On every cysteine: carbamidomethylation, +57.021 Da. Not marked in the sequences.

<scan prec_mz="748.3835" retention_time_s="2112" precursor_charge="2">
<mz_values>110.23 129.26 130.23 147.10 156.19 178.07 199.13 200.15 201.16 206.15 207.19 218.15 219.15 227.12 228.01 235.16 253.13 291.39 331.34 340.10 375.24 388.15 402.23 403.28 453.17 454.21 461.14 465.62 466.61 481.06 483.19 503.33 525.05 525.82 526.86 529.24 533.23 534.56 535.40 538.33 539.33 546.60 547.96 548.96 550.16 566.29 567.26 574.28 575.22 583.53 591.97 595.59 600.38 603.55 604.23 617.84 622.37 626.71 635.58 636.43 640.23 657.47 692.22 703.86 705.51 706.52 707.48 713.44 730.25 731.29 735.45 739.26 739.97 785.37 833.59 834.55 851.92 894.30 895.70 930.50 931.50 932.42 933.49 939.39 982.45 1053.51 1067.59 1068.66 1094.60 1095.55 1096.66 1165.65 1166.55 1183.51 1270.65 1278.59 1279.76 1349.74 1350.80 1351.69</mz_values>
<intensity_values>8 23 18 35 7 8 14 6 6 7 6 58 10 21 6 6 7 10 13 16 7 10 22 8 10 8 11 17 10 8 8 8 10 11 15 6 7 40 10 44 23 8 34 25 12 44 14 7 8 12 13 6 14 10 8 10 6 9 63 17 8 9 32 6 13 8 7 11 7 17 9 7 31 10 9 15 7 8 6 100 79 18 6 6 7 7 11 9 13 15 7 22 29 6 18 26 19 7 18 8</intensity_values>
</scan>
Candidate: LLSDHPACAEALAK
Conf.: 99%
Close rivals: n/a
Mods: only the fixed ones | Share of listed intensity explained: 42% | Source protein: 4-hydroxy-3-methylbut-2-en-1-yl diphosphate synthase (flavodoxin) (ispG, A0A2N9AUL0) | Taxon: Methylorubrum extorquens | Order not fixed by the main ion series: P6-C8, A9-E10
Peak annotations:
| m/z | ion |
|---|---|
| 930.50 | y9 |
| 635.58 | y12^2+ |
| 218.15 | y2 |
| 566.29 | b5 |
| 538.33 | a5 |
| 534.56 | y10^2+ |
| 147.10 | y1 |
| 547.96 | b10^2+ |
| 692.22 | y13^2+ |
| 1278.59 | b12 |
| 402.23 | y4 |
| 227.12 | b2 |
| 1279.76 | b12 isotope |
| 199.13 | a2 |
| 567.26 | b5 isotope |
| 331.34 | y3 |
| 591.97 | y11^2+ |
| 1094.60 | b10 |
| 1067.59 | y10 |
| 1068.66 | y10 isotope |
| 403.28 | y4 isotope |
| 894.30 | b8 |
| 1349.74 | b13 |
| 201.16 | y2-NH3 |

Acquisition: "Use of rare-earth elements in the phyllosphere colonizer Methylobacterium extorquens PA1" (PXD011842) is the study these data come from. The biological source of the sample is Methylorubrum extorquens PA1. Recorded for this sample: strain: PA1; material: bacterial cells. Protease: trypsin. The measurements used Orbitrap Fusion as the mass spectrometer and HCD for fragmentation. Expect fragment mass errors of up to 0.5 m/z.